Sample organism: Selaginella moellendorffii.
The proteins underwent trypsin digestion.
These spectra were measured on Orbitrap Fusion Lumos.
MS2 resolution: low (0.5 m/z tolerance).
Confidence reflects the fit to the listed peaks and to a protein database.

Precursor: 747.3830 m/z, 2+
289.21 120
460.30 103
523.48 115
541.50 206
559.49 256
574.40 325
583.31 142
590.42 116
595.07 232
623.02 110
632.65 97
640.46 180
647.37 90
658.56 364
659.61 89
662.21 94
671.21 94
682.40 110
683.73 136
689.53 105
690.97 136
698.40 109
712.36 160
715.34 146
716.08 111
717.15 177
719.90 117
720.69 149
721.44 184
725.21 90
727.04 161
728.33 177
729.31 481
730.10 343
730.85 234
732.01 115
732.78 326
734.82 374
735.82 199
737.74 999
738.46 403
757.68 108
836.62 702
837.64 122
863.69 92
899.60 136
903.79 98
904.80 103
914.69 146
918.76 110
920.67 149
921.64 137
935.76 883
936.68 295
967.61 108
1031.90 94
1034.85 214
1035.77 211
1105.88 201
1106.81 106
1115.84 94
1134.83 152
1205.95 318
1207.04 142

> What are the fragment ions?
574.40 y(5), 737.74 y(6) +Y, 836.62 y(7) +V, 935.76 y(8) +V, 1034.85 y(9) +V, 1105.88 y(10) +A, 460.30 b(5), 559.49 b(6) +V, 658.56 b(7) +V, 757.68 b(8) +V, 920.67 b(9) +Y, 1134.83 b(11) +DV, 1205.95 b(12) +A, 541.50 b(6)-H2O, 738.46 parent-H2O 2+, 659.61 b(7) isotope, 837.64 y(7) isotope, 936.68 y(8) isotope, 1106.81 y(10) isotope, 1207.04 b(12) isotope

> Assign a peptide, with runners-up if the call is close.
DSSVAVVVYDVANR (very high)

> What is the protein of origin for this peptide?
Rab family GTPase (Rab6-1, D8RBQ4), residues 85 to 98.

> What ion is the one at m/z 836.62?
m/z 836.62 represents y(7), namely the last 7 residues (VYDVANR), charge 1+.